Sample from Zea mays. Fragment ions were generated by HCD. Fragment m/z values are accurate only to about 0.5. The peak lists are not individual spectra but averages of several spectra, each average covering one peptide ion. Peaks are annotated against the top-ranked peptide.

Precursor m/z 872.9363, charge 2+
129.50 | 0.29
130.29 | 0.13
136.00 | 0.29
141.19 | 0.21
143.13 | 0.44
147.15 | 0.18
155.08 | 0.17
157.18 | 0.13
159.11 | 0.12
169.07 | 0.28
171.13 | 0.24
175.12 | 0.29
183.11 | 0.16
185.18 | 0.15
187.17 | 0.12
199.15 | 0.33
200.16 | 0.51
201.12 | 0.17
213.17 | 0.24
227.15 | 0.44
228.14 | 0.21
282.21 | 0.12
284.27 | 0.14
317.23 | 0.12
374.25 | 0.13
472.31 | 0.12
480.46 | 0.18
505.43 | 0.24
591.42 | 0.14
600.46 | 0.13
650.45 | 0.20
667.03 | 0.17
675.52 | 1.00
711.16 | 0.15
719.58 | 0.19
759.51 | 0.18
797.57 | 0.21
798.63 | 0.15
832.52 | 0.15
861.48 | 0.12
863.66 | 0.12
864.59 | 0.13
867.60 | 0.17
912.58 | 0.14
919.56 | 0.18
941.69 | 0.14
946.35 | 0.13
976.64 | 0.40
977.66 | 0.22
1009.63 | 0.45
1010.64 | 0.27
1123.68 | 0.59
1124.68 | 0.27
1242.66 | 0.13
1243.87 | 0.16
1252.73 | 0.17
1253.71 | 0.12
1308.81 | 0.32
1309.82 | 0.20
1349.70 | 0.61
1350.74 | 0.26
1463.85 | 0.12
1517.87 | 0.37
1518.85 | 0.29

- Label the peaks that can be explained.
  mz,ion
175.12,y1 +R
591.42,y4 +TWE
719.58,y5 +Q
832.52,y6 +L
919.56,y7 +S
976.64,y8 +G
1123.68,y9 +F
1252.73,y10 +E
1349.70,y11 +P
675.52,y11++
711.16,y12++ +A
1517.87,y13 +P
759.51,y13++
157.18,y1-H2O
472.31,y3-H2O
1009.63,b10-NH3
200.16,a2
159.11,imm(W)
977.66,y8 iso1
1010.64,b10-NH3 iso1
1124.68,y9 iso1
1253.71,y10 iso1
1350.74,y11 iso1
1518.85,y13 iso1

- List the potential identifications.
  NIPAPEFGSLQTWER
Confidence: 0.99
Other contenders: none in contention

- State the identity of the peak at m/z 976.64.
  It is y8 at m/z 976.64: the last 8 residues (GSLQTWER), charge 1+.